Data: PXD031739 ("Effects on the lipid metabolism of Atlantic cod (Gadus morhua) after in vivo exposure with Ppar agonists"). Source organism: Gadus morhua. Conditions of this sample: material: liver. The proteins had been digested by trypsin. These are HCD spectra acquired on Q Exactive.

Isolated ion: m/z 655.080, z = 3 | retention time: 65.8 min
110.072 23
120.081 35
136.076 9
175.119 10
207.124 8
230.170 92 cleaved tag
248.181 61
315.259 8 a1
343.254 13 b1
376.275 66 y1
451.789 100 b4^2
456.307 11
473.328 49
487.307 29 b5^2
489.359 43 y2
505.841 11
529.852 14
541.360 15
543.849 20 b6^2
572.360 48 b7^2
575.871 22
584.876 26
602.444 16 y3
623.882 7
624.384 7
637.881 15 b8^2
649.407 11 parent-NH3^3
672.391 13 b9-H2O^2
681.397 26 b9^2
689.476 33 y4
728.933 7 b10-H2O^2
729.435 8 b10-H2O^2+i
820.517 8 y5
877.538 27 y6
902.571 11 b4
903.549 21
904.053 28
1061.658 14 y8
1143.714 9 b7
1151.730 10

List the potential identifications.
[TMT6plex]-IK[TMT6plex]SDALGMSLIK[TMT6plex] 99%